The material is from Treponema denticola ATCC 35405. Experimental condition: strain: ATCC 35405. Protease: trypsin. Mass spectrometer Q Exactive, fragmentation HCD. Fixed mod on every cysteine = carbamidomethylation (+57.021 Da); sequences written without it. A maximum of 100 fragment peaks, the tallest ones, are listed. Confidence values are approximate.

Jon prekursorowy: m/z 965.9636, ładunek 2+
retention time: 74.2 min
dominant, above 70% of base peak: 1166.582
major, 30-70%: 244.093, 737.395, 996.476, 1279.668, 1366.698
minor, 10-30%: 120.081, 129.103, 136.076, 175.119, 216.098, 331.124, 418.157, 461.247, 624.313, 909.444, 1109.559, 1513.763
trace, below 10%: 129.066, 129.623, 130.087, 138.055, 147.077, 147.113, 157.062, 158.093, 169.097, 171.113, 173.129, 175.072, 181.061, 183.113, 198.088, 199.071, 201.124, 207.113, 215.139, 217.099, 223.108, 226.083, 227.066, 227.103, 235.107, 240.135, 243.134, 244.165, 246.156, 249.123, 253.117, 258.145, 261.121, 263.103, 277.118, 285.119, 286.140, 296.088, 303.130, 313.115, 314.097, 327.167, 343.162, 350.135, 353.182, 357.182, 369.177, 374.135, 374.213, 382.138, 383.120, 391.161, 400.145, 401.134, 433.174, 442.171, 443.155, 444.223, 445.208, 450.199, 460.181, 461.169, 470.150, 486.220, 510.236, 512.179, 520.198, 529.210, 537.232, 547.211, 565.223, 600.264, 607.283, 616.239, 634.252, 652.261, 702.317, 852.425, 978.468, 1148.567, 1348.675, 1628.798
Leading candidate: SSQDFSLGLSGDIYSQAR
Assignment confidence: firm
Theoretical neutral mass: 1929.9068 Da
Intensity explained: 80%
Taxon: Treponema denticola
Residues whose order the peaks leave open: none
Ions assigned: Imm-F at 120.081, Imm-Y at 136.076, a2 at 147.077, b2-H2O at 157.062, y1-NH3 at 158.093, LG internal at 171.113, SL-CO internal at 173.129, b2 at 175.072, y1 at 175.119, SL-H2O internal at 183.113, SQ-H2O internal at 198.088, SL internal at 201.124, FS-CO internal at 207.113, SQ internal at 216.098, FS-H2O internal at 217.099, FS internal at 235.107, SLG-H2O internal at 240.135, QD internal at 244.093, y2 at 246.156, SLG internal at 258.145, DF internal at 263.103, b3-H2O at 285.119, GDI internal at 286.140, b3 at 303.130, SQD-H2O internal at 313.115, SQD internal at 331.124, DFS internal at 350.135, y3 at 374.213, QDF internal at 391.161, b4-H2O at 400.145, b4-NH3 at 401.134, b4 at 418.157, y4-NH3 at 444.223, YSQA internal at 450.199, y4 at 461.247, a5 at 537.232, b5-H2O at 547.211, b5 at 565.223, y5-NH3 at 607.283, y5 at 624.313, b6-H2O at 634.252, b6 at 652.261, y6 at 737.395, y7 at 852.425, y8 at 909.444, y9-H2O at 978.468, y9 at 996.476, y10 at 1109.559, y11-H2O at 1148.567, y11 at 1166.582, y12 at 1279.668, y13-H2O at 1348.675, y13 at 1366.698, y14 at 1513.763, y15 at 1628.798